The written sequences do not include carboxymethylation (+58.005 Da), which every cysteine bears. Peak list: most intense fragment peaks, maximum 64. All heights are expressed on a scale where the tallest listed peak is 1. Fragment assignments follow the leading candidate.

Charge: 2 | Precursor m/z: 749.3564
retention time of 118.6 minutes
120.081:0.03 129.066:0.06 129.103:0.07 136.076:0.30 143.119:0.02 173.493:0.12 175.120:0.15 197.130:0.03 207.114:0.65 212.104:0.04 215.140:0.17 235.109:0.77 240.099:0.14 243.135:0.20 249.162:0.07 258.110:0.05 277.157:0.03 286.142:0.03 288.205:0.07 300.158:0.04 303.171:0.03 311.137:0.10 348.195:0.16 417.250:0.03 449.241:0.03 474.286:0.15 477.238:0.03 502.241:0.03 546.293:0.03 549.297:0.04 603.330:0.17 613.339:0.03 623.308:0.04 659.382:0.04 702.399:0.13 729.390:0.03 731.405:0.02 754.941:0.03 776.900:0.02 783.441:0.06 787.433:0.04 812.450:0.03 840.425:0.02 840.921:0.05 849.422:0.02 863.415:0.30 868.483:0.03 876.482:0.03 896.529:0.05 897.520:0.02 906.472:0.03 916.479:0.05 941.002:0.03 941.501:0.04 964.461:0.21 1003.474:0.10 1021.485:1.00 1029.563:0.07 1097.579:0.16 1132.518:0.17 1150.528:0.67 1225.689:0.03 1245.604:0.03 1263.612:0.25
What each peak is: {"y1 +R": 175.120, "y2 +L": 288.205, "y3 +W": 474.286, "y4 +E": 603.330, "y5 +V": 702.399, "y6 +C": 863.415, "y7 +T": 964.461, "y8 +G": 1021.485, "y9 +E": 1150.528, "y10 +L": 1263.612, "b2 +AY": 235.109, "b3 +L": 348.195, "b4 +E": 477.238, "y8-H2O": 1003.474, "y8-H2O^2": 502.241, "y9-H2O": 1132.518, "y10-H2O": 1245.604, "y10-H2O^2": 623.308, "a2": 207.114, "a4": 449.241, "internal LE-CO": 215.140, "internal LE": 243.135, "internal YL-CO": 249.162, "internal YL": 277.157, "internal LEG": 300.158, "Y immonium": 136.076}
Proposed peptide: AYLEGTCVEWLR
Confidence in the match: very high
Close rivals: none
Theoretical neutral mass: 1496.6970 Da | Mass error: +0.9 ppm | Explained intensity: 77% | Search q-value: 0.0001 | Source protein: HLA class I histocompatibility antigen, C alpha chain (HLA-C, P10321) | Residues: 182-193 | Measured neutral mass: 1496.698 Da

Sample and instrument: The sample was sourced from Homo sapiens. Sample conditions: material: immortalized podocytes, streptavidin pulldown; treatment: BioID bait Rac1; genotype: nucleotide-free mutant. The digesting enzyme was trypsin. Instrument of acquisition: Orbitrap Fusion.